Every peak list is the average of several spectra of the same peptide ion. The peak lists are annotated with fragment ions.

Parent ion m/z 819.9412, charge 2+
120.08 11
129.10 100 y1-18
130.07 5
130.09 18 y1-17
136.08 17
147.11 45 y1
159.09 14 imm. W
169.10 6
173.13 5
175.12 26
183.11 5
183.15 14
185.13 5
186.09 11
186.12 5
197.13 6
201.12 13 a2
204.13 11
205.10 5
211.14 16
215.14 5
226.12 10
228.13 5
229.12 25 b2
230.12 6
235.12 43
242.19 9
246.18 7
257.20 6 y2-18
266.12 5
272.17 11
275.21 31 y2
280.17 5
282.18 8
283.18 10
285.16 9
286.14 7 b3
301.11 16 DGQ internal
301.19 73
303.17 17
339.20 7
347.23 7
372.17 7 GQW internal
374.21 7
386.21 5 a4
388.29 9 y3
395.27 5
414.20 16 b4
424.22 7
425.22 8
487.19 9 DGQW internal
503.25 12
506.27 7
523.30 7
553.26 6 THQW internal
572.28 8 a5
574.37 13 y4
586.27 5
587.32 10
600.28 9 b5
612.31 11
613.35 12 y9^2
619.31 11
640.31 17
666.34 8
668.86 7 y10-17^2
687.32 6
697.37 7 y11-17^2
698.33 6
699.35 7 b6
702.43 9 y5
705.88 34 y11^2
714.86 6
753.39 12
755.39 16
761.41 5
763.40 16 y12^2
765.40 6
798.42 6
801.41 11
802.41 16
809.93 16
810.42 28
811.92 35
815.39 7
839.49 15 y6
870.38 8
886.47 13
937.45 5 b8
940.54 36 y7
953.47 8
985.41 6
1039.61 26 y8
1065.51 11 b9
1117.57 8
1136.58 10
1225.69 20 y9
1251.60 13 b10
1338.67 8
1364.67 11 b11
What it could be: {"IDGQWVTHQWLKK": "near certain"}
Modifications: none | Molecular formula: C77H115N21O19 | Monoisotopic mass: 1637.8678 Da | Protein: 2,3,4,5-tetrahydropyridine-2,6-dicarboxylate N-succinyltransferase (dapD, P0A9D8) | Protein's organism: Escherichia coli | Stretches of unproven order: none

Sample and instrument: Biological source: Escherichia coli. Fragmented using HCD.